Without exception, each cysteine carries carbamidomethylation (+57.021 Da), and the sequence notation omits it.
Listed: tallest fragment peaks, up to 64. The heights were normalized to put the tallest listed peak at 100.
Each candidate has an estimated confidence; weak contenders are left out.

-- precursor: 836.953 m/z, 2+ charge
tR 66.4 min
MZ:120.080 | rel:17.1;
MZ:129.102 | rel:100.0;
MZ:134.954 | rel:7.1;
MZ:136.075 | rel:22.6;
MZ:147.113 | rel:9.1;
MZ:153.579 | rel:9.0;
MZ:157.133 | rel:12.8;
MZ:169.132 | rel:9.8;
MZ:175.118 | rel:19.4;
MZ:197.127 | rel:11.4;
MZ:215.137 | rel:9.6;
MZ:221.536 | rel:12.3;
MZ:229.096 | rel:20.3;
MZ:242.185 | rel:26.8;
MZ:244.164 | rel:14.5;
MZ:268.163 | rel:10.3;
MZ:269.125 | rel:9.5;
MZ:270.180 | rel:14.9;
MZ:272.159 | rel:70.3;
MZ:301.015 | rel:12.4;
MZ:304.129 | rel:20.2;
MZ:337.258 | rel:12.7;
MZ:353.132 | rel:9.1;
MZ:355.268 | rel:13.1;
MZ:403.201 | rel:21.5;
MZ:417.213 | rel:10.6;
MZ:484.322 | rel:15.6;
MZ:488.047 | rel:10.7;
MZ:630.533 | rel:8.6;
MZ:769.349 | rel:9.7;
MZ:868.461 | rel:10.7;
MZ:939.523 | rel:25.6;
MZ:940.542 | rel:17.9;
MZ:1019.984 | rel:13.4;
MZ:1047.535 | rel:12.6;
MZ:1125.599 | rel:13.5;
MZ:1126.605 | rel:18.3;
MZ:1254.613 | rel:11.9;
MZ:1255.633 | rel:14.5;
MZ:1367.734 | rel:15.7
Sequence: LKIEWAEATM(ox)PVLR, 90%
Modified residues: oxidation on M10; Bonds covered: 4 of 13; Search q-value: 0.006; Measured neutral mass: 1671.891 Da; Residues whose order the peaks leave open: L1-K2, W5-L13
Assignments: 175.12 y1 | 242.19 b2 | 337.26 b3-H2O | 355.27 b3 | 484.32 b4 | 939.52 y9-CH4SO | 1125.60 y10-CH4SO | 1126.61 y10-CH4SO isotope | 1367.73 y12-CH4SO

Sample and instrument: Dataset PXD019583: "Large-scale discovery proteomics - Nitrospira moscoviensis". The sample derives from Nitrospira moscoviensis. The sample: run type: fraction series; strain: M-1; genome: NZ_CP011801.1; material: cells; medium: NOB mineral salts medium with nitrite; setting: membrane bioreactor, steady state; extract: soluble protein fraction, high pH reversed-phase fractionated; fraction: high pH fraction 6. The protein sample was treated with trypsin for digestion. Instrument used: Q Exactive.